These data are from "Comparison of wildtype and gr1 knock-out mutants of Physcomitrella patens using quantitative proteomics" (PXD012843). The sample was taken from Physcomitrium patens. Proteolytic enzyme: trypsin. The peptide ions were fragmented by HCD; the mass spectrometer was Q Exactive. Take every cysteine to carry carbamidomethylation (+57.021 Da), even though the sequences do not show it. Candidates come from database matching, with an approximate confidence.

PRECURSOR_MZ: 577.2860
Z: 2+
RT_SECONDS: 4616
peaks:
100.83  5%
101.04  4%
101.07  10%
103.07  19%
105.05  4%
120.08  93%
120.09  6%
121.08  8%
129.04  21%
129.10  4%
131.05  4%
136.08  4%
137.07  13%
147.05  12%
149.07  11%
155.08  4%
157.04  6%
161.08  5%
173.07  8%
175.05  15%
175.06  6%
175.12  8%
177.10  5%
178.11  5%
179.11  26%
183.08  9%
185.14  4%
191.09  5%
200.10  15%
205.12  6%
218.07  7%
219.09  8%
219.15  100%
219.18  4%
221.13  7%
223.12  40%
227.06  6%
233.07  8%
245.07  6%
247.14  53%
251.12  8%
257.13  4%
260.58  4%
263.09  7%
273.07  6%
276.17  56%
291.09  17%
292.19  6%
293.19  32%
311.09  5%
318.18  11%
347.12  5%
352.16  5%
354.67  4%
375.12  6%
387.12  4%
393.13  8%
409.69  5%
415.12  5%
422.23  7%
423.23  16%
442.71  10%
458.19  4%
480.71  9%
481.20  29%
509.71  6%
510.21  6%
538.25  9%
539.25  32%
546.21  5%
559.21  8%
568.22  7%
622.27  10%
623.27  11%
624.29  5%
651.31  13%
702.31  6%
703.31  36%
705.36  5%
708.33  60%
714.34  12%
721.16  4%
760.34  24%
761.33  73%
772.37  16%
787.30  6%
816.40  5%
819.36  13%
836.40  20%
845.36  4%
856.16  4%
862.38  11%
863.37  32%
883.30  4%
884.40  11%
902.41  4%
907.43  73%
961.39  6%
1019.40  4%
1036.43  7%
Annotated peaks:
- 219.15: a2
- 120.08: imm. F
- 907.43: y8
- 708.33: y6
- 276.17: y2
- 247.14: b2
- 836.40: y7
- 651.31: y5
- 819.36: y7-NH3
- 318.18: b3
- 101.07: imm. Q
- 175.12: y1
- 409.69: y7-H2O++
- 136.08: imm. Y
- 257.13: internal-AQG
- 354.67: y6++
Call: FVAQGPYDTR, 99%
PTMs: none
Theoretical neutral mass: 1152.5564 Da
Mass error: +0.9 ppm
Explained intensity: 37%
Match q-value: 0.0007
Neutral mass: 1152.557 Da
Order not shown by the fragments: F1-V2, P6-D8